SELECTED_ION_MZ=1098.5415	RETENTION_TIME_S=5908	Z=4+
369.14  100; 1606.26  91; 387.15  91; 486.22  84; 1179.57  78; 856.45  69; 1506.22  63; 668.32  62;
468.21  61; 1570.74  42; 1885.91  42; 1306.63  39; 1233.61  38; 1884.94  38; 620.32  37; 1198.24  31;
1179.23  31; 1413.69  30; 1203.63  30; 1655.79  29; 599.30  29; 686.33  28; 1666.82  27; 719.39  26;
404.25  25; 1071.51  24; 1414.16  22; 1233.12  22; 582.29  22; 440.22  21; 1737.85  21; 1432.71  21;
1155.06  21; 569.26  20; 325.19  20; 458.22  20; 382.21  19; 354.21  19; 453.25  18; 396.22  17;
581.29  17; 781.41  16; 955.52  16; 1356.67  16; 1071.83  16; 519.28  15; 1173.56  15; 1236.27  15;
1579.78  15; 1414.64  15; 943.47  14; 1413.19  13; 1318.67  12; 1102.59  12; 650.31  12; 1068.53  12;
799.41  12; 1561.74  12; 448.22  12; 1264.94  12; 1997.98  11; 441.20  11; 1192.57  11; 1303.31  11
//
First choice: EEQVISLGPQVAEGENVFGVC[Propionamide]HIFASFNDTFVHVTDLSGK - 0.70 or anything else - 0.30
Observed mass: 4390.137 Da
Identified fragments:
mz,ion
404.25,y4
519.28,y5
620.32,y6
719.39,y7
955.52,y9
1102.59,y10
1203.63,y11
1318.67,y12
1432.71,y13
1579.78,y14
1666.82,y15
1737.85,y16
1884.94,y17
1997.98,y18
1155.06,y20²⁺
1233.12,y22²⁺
1306.63,y23²⁺
1413.19,y25²⁺
1506.22,y27²⁺
1570.74,y28²⁺
1606.26,y29²⁺
1655.79,y30²⁺
1179.23,y32³⁺
1198.24,y33³⁺
1264.94,y35³⁺
387.15,b3
486.22,b4
599.30,b5
686.33,b6
799.41,b7
856.45,b8
1561.74,y14-H2O
369.14,b3-H2O
468.21,b4-H2O
581.29,b5-H2O
582.29,b5-NH3
668.32,b6-H2O
781.41,b7-H2O
458.22,a4
325.19,internal PQV
382.21,internal GPQV
396.22,internal LGPQ
1179.57,y32³⁺ M+1
1413.69,y25²⁺ M+1

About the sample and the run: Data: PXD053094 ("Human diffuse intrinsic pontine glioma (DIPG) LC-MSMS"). The biological source of the sample is Homo sapiens. Conditions of this sample: material: anti-Flag immunoprecipitate from whole-cell lysate; extract: Flag affinity pull-down, SDS-PAGE gel bands. The peptides come from proteins digested with trypsin. The mass spectrometer used was Q Exactive HF, with HCD as the fragmentation method.